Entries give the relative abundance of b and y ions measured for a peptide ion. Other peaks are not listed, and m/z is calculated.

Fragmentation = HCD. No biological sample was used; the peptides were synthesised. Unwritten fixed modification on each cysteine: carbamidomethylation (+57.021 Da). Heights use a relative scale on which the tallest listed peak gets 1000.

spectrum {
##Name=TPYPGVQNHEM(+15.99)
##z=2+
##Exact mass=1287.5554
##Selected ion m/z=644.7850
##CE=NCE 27
[166.0532, 99] "y1"
[199.1077, 239] "b2"
[295.0958, 39] "y2"
[362.1711, 337] "b3"
[432.1548, 36] "y3"
[459.2238, 34] "b4"
[464.2031, 512] "y8^2"
[497.7407, 38] "b9^2"
[516.2453, 16] "b5"
[545.7347, 467] "y9^2"
[562.2620, 132] "b10^2"
[594.2611, 136] "y10^2"
[615.3137, 26] "b6"
[674.2562, 67] "y5"
[773.3246, 26] "y6"
[830.3461, 129] "y7"
[857.4152, 14] "b8"
[927.3989, 1000] "y8"
[994.4741, 46] "b9"
[1090.4623, 191] "y9"
[1123.5167, 26] "b10"
[1187.5150, 14] "y10"
}

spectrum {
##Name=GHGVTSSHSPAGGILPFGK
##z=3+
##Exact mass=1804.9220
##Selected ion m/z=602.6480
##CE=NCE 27
[147.1128, 29] "y1"
[195.0876, 605] "b2"
[204.1343, 128] "y2"
[252.1091, 146] "b3"
[382.1777, 425] "b8^2"
[425.6937, 914] "b9^2"
[448.2554, 524] "y4"
[474.2201, 38] "b10^2"
[478.7818, 734] "y10^2"
[509.7387, 91] "b11^2"
[522.2979, 177] "y11^2"
[538.2494, 35] "b12^2"
[561.3395, 98] "y5"
[566.7601, 177] "b13^2"
[623.3022, 156] "b14^2"
[626.2892, 72] "b7"
[679.8442, 136] "b15^2"
[728.3832, 213] "y15^2"
[731.4450, 82] "y7"
[763.3482, 89] "b8"
[777.9174, 81] "y16^2"
[788.4665, 249] "y8"
[806.4281, 1000] "y17^2"
[830.4155, 34] "b18^2"
[850.3802, 255] "b9"
[859.5036, 164] "y9"
[956.5564, 952] "y10"
[1043.5884, 228] "y11"
[1358.6812, 25] "b15"
}

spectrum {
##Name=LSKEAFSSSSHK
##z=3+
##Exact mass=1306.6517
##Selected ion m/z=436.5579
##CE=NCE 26
[147.1128, 64] "y1"
[201.1234, 80] "b2"
[229.6215, 46] "y4^2"
[265.1526, 15] "b5^2"
[273.1375, 126] "y5^2"
[284.1717, 72] "y2"
[316.6536, 254] "y6^2"
[329.2183, 12] "b3"
[338.6869, 54] "b6^2"
[371.2037, 102] "y3"
[382.2029, 31] "b7^2"
[390.1878, 49] "y7^2"
[425.7063, 11] "y8^2"
[458.2358, 271] "y4"
[490.2276, 57] "y9^2"
[529.2980, 151] "b5"
[545.2678, 618] "y5"
[554.2751, 283] "y10^2"
[581.2804, 11] "b11^2"
[597.7911, 1000] "y11^2"
[632.2998, 708] "y6"
[676.3665, 163] "b6"
[763.3985, 28] "b7"
[779.3682, 112] "y7"
[850.4053, 123] "y8"
[979.4479, 179] "y9"
}

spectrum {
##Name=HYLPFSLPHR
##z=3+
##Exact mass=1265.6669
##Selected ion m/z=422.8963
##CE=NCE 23
[175.1190, 142] "y1"
[205.1190, 243] "y3^2"
[256.1368, 47] "b4^2"
[261.6610, 31] "y4^2"
[301.1295, 45] "b2"
[305.1770, 27] "y5^2"
[312.1779, 53] "y2"
[373.1870, 72] "b6^2"
[409.2306, 1000] "y3"
[427.2376, 71] "y7^2"
[511.2664, 80] "b4"
[522.3147, 101] "y4"
[609.3467, 181] "y5"
[658.3348, 128] "b5"
[745.3668, 303] "b6"
[858.4509, 64] "b7"
}

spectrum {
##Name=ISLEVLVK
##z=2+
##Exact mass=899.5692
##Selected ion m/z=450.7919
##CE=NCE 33
[147.1128, 255] "y1"
[201.1234, 310] "b2"
[246.1812, 144] "y2"
[359.2653, 128] "y3"
[458.3337, 153] "y4"
[542.3184, 160] "b5"
[587.3763, 206] "y5"
[700.4603, 382] "y6"
[787.4924, 1000] "y7"
}

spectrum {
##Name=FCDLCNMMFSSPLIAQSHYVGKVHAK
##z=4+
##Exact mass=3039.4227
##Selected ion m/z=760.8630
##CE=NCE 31
[147.1128, 109] "y1"
[218.1499, 73] "y2"
[308.1064, 116] "b2"
[355.2088, 231] "y3"
[423.1333, 186] "b3"
[454.2773, 105] "y4"
[519.7958, 37] "y9^2"
[536.2173, 116] "b4"
[549.9825, 232] "y15^3"
[578.9932, 39] "y16^3"
[627.3411, 68] "y11^2"
[639.3937, 157] "y6"
[662.8597, 294] "y12^2"
[696.2480, 78] "b5"
[719.4017, 349] "y13^2"
[738.4621, 70] "y7"
[775.9437, 152] "y14^2"
[810.2909, 398] "b6"
[824.4701, 1000] "y15^2"
[867.9861, 325] "y16^2"
[901.5254, 83] "y8"
[911.5021, 579] "y17^2"
[941.3314, 323] "b7"
[985.0363, 501] "y18^2"
[1038.5844, 114] "y9"
[1050.5566, 186] "y19^2"
[1072.3719, 108] "b8"
[1125.6163, 93] "y10"
[1253.6749, 76] "y11"
[1324.7120, 140] "y12"
}

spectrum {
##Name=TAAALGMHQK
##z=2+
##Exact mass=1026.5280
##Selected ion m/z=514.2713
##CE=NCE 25
[147.1128, 1000] "y1"
[244.1292, 324] "b3"
[315.1663, 281] "b4"
[428.2289, 307] "y8^2"
[600.2922, 858] "y5"
[784.4134, 290] "y7"
[855.4506, 401] "y8"
}

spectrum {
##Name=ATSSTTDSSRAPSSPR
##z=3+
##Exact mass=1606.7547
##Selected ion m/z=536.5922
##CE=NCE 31
[173.0921, 117] "b2"
[175.1190, 7] "y1"
[272.1717, 9] "y2"
[347.1561, 6] "b4"
[429.2330, 15] "y8^2"
[472.7491, 138] "y9^2"
[530.2625, 120] "y10^2"
[543.2885, 26] "y5"
[580.7864, 198] "y11^2"
[614.3256, 17] "y6"
[631.3102, 237] "y12^2"
[674.8262, 304] "y13^2"
[718.3422, 1000] "y14^2"
[768.8661, 73] "y15^2"
}

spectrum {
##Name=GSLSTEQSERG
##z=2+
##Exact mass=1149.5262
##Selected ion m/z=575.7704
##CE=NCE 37
[145.0608, 62] "b2"
[232.1404, 110] "y2"
[258.1448, 30] "b3"
[345.1768, 41] "b4"
[361.1830, 66] "y3"
[403.6856, 3] "y7^2"
[448.2150, 279] "y4"
[576.2736, 444] "y5"
[703.3257, 4] "b7"
[705.3162, 417] "y6"
[790.3577, 5] "b8"
[806.3639, 562] "y7"
[893.3959, 1000] "y8"
[1006.4800, 75] "y9"
}

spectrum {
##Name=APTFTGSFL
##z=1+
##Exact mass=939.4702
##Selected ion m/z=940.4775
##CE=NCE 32
[132.1019, 12] "y1"
[169.0972, 557] "b2"
[270.1448, 1000] "b3"
[279.1703, 424] "y2"
[366.2024, 74] "y3"
[417.2133, 586] "b4"
[423.2238, 60] "y4"
[518.2609, 588] "b5"
[524.2715, 298] "y5"
[575.2824, 344] "b6"
[662.3144, 373] "b7"
[671.3399, 206] "y6"
[772.3876, 26] "y7"
[809.3828, 225] "b8"
[869.4404, 283] "y8"
}

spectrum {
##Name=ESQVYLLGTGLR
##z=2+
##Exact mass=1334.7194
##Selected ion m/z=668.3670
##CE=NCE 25
[175.1190, 40] "y1"
[217.0819, 21] "b2"
[288.2030, 21] "y2"
[345.1405, 317] "b3"
[345.2245, 113] "y3"
[365.2345, 2] "y7^2"
[444.2089, 249] "b4"
[446.2722, 127] "y4"
[446.7662, 14] "y8^2"
[496.3004, 2] "y9^2"
[503.2936, 956] "y5"
[560.3297, 61] "y10^2"
[603.8457, 11] "y11^2"
[607.2722, 94] "b5"
[616.3777, 623] "y6"
[720.3563, 112] "b6"
[729.4617, 594] "y7"
[833.4404, 78] "b7"
[890.4618, 19] "b8"
[892.5251, 1000] "y8"
[991.5935, 280] "y9"
[1119.6521, 34] "y10"
[1161.6150, 3] "b11"
[1206.6841, 3] "y11"
}

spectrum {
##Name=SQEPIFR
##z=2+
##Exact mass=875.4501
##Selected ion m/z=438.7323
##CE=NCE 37
[175.1190, 253] "y1"
[216.0979, 409] "b2"
[266.6657, 66] "y4^2"
[322.1874, 167] "y2"
[345.1405, 31] "b3"
[435.2714, 94] "y3"
[532.3242, 1000] "y4"
[661.3668, 288] "y5"
[789.4254, 5] "y6"
}

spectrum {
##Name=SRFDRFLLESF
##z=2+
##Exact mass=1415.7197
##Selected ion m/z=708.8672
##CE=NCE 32
[166.0863, 447] "y1"
[244.1404, 151] "b2"
[253.1183, 529] "y2"
[331.6721, 190] "b5^2"
[382.1609, 52] "y3"
[391.2088, 61] "b3"
[405.2063, 87] "b6^2"
[461.7483, 163] "b7^2"
[506.2358, 617] "b4"
[518.2903, 296] "b8^2"
[582.8116, 1000] "b9^2"
[626.3276, 351] "b10^2"
[662.3369, 64] "b5"
[665.3511, 62] "y10^2"
[911.4985, 519] "y7"
[922.4894, 43] "b7"
[1026.5255, 84] "y8"
[1173.5939, 228] "y9"
}